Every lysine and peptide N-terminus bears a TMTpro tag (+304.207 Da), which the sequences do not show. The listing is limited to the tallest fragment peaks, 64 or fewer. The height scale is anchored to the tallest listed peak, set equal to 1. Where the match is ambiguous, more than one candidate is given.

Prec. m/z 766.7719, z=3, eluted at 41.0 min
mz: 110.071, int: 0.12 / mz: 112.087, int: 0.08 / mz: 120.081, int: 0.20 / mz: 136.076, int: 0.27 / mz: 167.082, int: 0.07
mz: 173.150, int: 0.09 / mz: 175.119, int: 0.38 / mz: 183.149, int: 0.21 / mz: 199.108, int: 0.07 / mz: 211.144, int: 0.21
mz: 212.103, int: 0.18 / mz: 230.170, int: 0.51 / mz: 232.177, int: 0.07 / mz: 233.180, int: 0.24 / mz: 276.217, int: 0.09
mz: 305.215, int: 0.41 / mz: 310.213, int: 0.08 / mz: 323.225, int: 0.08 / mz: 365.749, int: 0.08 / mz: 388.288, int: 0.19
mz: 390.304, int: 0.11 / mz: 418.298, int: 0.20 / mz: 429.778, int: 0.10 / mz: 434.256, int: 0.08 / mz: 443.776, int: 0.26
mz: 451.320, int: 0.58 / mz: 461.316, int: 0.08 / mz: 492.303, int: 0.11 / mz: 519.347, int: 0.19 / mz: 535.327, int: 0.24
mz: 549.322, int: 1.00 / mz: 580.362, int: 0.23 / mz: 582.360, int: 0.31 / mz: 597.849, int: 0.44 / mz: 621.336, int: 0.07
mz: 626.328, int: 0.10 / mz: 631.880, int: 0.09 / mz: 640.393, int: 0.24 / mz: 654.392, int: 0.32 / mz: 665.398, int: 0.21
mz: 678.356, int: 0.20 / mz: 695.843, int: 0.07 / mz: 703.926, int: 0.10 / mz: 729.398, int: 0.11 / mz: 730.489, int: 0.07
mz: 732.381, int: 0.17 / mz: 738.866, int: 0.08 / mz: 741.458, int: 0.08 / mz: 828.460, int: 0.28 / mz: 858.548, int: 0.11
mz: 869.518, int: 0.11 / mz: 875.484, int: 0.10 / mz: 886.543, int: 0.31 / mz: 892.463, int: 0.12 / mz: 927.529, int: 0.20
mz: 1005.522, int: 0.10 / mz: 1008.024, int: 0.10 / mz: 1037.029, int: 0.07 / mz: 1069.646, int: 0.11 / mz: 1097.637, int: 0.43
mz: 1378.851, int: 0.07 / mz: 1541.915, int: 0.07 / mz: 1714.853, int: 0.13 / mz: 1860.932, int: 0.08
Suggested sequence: RTPVQPNPIVYM[+15.9949]MK [high, 98%]
Modifications: oxidation on M12 | Precursor mass error: +2.3 ppm | Protein match: NADH dehydrogenase [ubiquinone] 1 beta subcomplex subunit 10 (NDUFB10, O96000) | Location: 16-29 | Taxon: Homo sapiens
What each peak is:
mz: 110.071, int: 0.12 n/a / mz: 112.087, int: 0.08 imm(R-NH3) / mz: 120.081, int: 0.20 n/a / mz: 136.076, int: 0.27 imm(Y) / mz: 167.082, int: 0.07 n/a
mz: 173.150, int: 0.09 n/a / mz: 175.119, int: 0.38 n/a / mz: 183.149, int: 0.21 n/a / mz: 199.108, int: 0.07 n/a / mz: 211.144, int: 0.21 n/a
mz: 212.103, int: 0.18 n/a / mz: 230.170, int: 0.51 n/a / mz: 232.177, int: 0.07 n/a / mz: 233.180, int: 0.24 n/a / mz: 276.217, int: 0.09 n/a
mz: 305.215, int: 0.41 intact tag / mz: 310.213, int: 0.08 int. PIV / mz: 323.225, int: 0.08 n/a / mz: 365.749, int: 0.08 n/a / mz: 388.288, int: 0.19 n/a
mz: 390.304, int: 0.11 n/a / mz: 418.298, int: 0.20 n/a / mz: 429.778, int: 0.10 n/a / mz: 434.256, int: 0.08 n/a / mz: 443.776, int: 0.26 b5^2
mz: 451.320, int: 0.58 y1 / mz: 461.316, int: 0.08 b1 / mz: 492.303, int: 0.11 b6^2 / mz: 519.347, int: 0.19 n/a / mz: 535.327, int: 0.24 n/a
mz: 549.322, int: 1.00 b7^2 / mz: 580.362, int: 0.23 n/a / mz: 582.360, int: 0.31 y2 / mz: 597.849, int: 0.44 b8^2 / mz: 621.336, int: 0.07 n/a
mz: 626.328, int: 0.10 n/a / mz: 631.880, int: 0.09 n/a / mz: 640.393, int: 0.24 n/a / mz: 654.392, int: 0.32 b9^2 / mz: 665.398, int: 0.21 y3-CH4SO
mz: 678.356, int: 0.20 n/a / mz: 695.843, int: 0.07 n/a / mz: 703.926, int: 0.10 b10^2 / mz: 729.398, int: 0.11 y3 / mz: 730.489, int: 0.07 n/a
mz: 732.381, int: 0.17 n/a / mz: 738.866, int: 0.08 n/a / mz: 741.458, int: 0.08 b4-NH3 / mz: 828.460, int: 0.28 y4-CH4SO / mz: 858.548, int: 0.11 a5
mz: 869.518, int: 0.11 b5-NH3 / mz: 875.484, int: 0.10 n/a / mz: 886.543, int: 0.31 b5 / mz: 892.463, int: 0.12 y4 / mz: 927.529, int: 0.20 y5-CH4SO
mz: 1005.522, int: 0.10 n/a / mz: 1008.024, int: 0.10 n/a / mz: 1037.029, int: 0.07 n/a / mz: 1069.646, int: 0.11 a7 / mz: 1097.637, int: 0.43 b7
mz: 1378.851, int: 0.07 n/a / mz: 1541.915, int: 0.07 n/a / mz: 1714.853, int: 0.13 n/a / mz: 1860.932, int: 0.08 n/a

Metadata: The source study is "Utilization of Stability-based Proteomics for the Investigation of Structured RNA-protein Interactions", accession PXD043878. The sample was prepared from Homo sapiens. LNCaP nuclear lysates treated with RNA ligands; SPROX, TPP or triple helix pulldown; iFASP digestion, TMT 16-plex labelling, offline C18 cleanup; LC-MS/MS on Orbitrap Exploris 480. Recorded for this sample: strain: LNCaP; material: nuclear lysate. The digest was prepared with trypsin. Acquired on Orbitrap Exploris 480 with HCD.